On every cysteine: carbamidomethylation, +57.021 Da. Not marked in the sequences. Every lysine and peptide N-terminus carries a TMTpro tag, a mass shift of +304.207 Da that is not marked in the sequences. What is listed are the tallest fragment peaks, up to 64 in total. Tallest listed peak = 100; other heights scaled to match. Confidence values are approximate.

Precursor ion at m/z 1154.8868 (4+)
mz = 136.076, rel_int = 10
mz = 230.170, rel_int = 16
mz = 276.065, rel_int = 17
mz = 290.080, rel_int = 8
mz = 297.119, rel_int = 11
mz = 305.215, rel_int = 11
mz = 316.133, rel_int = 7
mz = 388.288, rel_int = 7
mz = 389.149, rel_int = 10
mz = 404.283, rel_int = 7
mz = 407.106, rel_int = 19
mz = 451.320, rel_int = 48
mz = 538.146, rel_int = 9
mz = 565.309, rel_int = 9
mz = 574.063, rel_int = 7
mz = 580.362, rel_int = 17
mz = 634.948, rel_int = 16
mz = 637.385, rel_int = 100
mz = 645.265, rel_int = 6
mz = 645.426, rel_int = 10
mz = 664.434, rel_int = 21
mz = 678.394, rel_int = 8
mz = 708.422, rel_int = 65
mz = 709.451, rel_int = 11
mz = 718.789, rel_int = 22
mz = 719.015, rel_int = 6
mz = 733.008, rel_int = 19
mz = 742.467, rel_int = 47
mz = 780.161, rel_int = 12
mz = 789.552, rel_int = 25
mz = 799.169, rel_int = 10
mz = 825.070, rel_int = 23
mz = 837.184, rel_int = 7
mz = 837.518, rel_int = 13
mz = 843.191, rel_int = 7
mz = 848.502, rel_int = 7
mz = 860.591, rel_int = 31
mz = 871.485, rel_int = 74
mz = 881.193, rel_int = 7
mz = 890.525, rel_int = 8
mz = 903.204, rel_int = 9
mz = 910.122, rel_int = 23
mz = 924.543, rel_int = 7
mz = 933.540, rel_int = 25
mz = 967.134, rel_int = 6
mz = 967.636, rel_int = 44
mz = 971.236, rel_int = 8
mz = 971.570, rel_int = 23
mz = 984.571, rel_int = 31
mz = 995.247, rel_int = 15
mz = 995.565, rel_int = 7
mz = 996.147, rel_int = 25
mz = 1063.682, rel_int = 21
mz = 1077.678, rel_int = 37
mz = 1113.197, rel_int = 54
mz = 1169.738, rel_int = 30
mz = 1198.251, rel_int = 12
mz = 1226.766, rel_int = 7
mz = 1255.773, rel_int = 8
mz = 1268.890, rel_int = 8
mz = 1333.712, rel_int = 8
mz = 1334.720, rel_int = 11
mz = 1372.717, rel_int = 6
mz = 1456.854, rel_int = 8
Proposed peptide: VKKPVIAAVN[Deamidated]GYALGGGCELAMMCDIIYAGEK 0.98
Calculated monoisotopic mass: 4615.5032 Da; Share of listed intensity explained: 83%; Backbone bonds with an ion: 25 of 31; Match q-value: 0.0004; Species: Mus musculus; Observed mass: 4615.518 Da
Interpreted peaks:
mz = 136.076, rel_int = 10, ann = imm(Y)
mz = 230.170, rel_int = 16, ann = unassigned
mz = 276.065, rel_int = 17, ann = internal CD
mz = 290.080, rel_int = 8, ann = internal CE
mz = 297.119, rel_int = 11, ann = unassigned
mz = 305.215, rel_int = 11, ann = intact tag
mz = 316.133, rel_int = 7, ann = unassigned
mz = 388.288, rel_int = 7, ann = unassigned
mz = 389.149, rel_int = 10, ann = internal CDI
mz = 404.283, rel_int = 7, ann = b(1)
mz = 407.106, rel_int = 19, ann = internal MCD
mz = 451.320, rel_int = 48, ann = y(1)
mz = 538.146, rel_int = 9, ann = internal MMCD
mz = 565.309, rel_int = 9, ann = unassigned
mz = 574.063, rel_int = 7, ann = b(8)^3
mz = 580.362, rel_int = 17, ann = y(2)
mz = 634.948, rel_int = 16, ann = b(3)^2
mz = 637.385, rel_int = 100, ann = y(3)
mz = 645.265, rel_int = 6, ann = unassigned
mz = 645.426, rel_int = 10, ann = b(10)^3
mz = 664.434, rel_int = 21, ann = b(11)^3
mz = 678.394, rel_int = 8, ann = unassigned
mz = 708.422, rel_int = 65, ann = y(4)
mz = 709.451, rel_int = 11, ann = unassigned
mz = 718.789, rel_int = 22, ann = b(12)^3
mz = 719.015, rel_int = 6, ann = unassigned
mz = 733.008, rel_int = 19, ann = b(5)^2
mz = 742.467, rel_int = 47, ann = b(13)^3
mz = 780.161, rel_int = 12, ann = b(14)^3
mz = 789.552, rel_int = 25, ann = b(6)^2
mz = 799.169, rel_int = 10, ann = b(15)^3
mz = 825.070, rel_int = 23, ann = b(7)^2
mz = 837.184, rel_int = 7, ann = b(17)^3
mz = 837.518, rel_int = 13, ann = b(17)^3 M+1
mz = 843.191, rel_int = 7, ann = unassigned
mz = 848.502, rel_int = 7, ann = unassigned
mz = 860.591, rel_int = 31, ann = b(8)^2
mz = 871.485, rel_int = 74, ann = y(5)
mz = 881.193, rel_int = 7, ann = unassigned
mz = 890.525, rel_int = 8, ann = b(18)^3
mz = 903.204, rel_int = 9, ann = unassigned
mz = 910.122, rel_int = 23, ann = b(9)^2
mz = 924.543, rel_int = 7, ann = unassigned
mz = 933.540, rel_int = 25, ann = b(19)^3
mz = 967.134, rel_int = 6, ann = unassigned
mz = 967.636, rel_int = 44, ann = b(10)^2
mz = 971.236, rel_int = 8, ann = b(20)^3
mz = 971.570, rel_int = 23, ann = b(20)^3 M+1
mz = 984.571, rel_int = 31, ann = y(6)
mz = 995.247, rel_int = 15, ann = unassigned
mz = 995.565, rel_int = 7, ann = unassigned
mz = 996.147, rel_int = 25, ann = b(11)^2
mz = 1063.682, rel_int = 21, ann = unassigned
mz = 1077.678, rel_int = 37, ann = b(12)^2
mz = 1113.197, rel_int = 54, ann = b(13)^2
mz = 1169.738, rel_int = 30, ann = b(14)^2
mz = 1198.251, rel_int = 12, ann = b(15)^2
mz = 1226.766, rel_int = 7, ann = b(16)^2
mz = 1255.773, rel_int = 8, ann = unassigned
mz = 1268.890, rel_int = 8, ann = b(3)
mz = 1333.712, rel_int = 8, ann = unassigned
mz = 1334.720, rel_int = 11, ann = unassigned
mz = 1372.717, rel_int = 6, ann = y(9)
mz = 1456.854, rel_int = 8, ann = unassigned

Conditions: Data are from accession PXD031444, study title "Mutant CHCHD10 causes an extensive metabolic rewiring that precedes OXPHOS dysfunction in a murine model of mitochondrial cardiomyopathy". The sample originates from Mus musculus. Sample conditions: material: heart. Proteins were cut into peptides with trypsin. The spectra come from Orbitrap Fusion Lumos, and fragmentation was by HCD.